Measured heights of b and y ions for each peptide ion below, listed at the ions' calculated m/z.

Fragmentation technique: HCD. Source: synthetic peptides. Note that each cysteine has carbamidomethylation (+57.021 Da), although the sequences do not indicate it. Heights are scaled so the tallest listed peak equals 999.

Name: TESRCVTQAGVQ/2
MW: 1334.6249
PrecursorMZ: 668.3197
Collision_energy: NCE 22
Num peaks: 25
147.076 999 y1
231.098 52 b2
246.145 223 y2
303.166 254 y3
318.130 5 b3
374.203 298 y4
474.231 26 b4
481.722 21 b8^2
502.262 112 y5
517.240 76 b9^2
545.751 647 b10^2
553.275 49 y10^2
595.285 709 b11^2
603.310 166 y6
634.261 13 b5
702.378 5 y7
733.330 228 b6
834.377 153 b7
862.409 20 y8
962.436 333 b8
1018.510 7 y9
1033.473 388 b9
1090.495 268 b10
1105.542 60 y10
1189.563 825 b11

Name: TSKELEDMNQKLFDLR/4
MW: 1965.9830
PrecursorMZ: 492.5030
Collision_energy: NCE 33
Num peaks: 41
159.095 2 b3^2
175.119 87 y1
189.087 50 b2
223.616 3 b4^2
275.653 11 y4^2
280.158 7 b5^2
288.203 999 y2
317.182 27 b3
332.195 10 y5^2
344.679 19 b6^2
388.878 5 y9^3
396.242 36 y6^2
402.193 24 b7^2
403.230 138 y3
446.225 94 b4
460.272 21 y7^2
517.293 146 y8^2
524.734 5 b9^2
550.298 268 y4
559.309 92 b5
582.813 119 y9^2
593.642 35 y14^3
598.298 8 b15^3
622.652 68 y15^3
640.327 185 y10^2
663.382 320 y5
688.351 24 b6
704.848 78 y11^2
709.353 9 b12^2
761.390 62 y12^2
791.477 127 y6
803.378 69 b7
825.911 86 y13^2
919.536 29 y7
934.419 10 b8
1033.579 26 y8
1048.462 4 b9
1164.619 3 y9
1176.520 5 b10
1279.646 5 y10
1408.689 4 y11

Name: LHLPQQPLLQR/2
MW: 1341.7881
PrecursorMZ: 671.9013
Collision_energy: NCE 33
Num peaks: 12
175.119 110 y1
251.150 815 b2
303.178 15 y2
364.234 563 b3
490.288 61 y8^2
546.830 35 y9^2
615.359 32 y10^2
626.398 87 y5
754.457 38 y6
882.516 23 y7
979.568 999 y8
1092.652 239 y9

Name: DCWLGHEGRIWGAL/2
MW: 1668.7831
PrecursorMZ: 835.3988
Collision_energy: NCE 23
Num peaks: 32
132.102 15 y1
203.139 27 y2
260.160 15 y3
276.065 379 b2
446.240 180 y4
462.144 445 b3
519.778 60 y9^2
548.288 84 y10^2
556.241 64 b9^2
559.324 40 y5
575.228 116 b4
604.830 126 y11^2
612.783 200 b10^2
632.250 62 b5
697.870 356 y12^2
705.822 537 b11^2
715.425 44 y6
734.333 411 b12^2
769.309 83 b6
769.852 999 b13^2
772.446 325 y7
777.885 512 y13^2
898.351 197 b7
901.489 287 y8
955.373 20 b8
1038.548 248 y9
1095.569 754 y10
1111.474 85 b9
1208.653 250 y11
1224.558 174 b10
1394.733 52 y12
1410.637 17 b11